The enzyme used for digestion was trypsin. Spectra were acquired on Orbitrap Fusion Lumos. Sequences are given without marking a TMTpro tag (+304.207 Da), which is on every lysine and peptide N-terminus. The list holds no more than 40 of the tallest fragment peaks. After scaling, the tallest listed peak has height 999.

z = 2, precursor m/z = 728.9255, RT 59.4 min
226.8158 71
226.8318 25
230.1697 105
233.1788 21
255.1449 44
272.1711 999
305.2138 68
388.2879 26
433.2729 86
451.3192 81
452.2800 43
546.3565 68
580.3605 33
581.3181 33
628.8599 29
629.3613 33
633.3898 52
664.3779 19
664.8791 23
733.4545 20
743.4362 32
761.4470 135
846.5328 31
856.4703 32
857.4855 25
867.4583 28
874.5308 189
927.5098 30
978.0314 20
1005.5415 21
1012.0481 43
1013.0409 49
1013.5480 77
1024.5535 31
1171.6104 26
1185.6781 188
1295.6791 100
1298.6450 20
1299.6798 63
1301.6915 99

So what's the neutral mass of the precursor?
Result 1455.836 Da; calc: (m/z − 1.00728) × 2.

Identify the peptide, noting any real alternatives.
{"QLSQLPVDPR": 0.99}

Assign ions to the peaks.
  255.1449 y(2)-NH3
  272.1711 y(2)
  305.2138 cleaved tag
  433.2729 b(1)
  546.3565 b(2)
  633.3898 b(3)
  733.4545 a(4)
  743.4362 b(4)-H2O
  761.4470 b(4)
  846.5328 a(5)
  874.5308 b(5)
  1185.6781 b(8)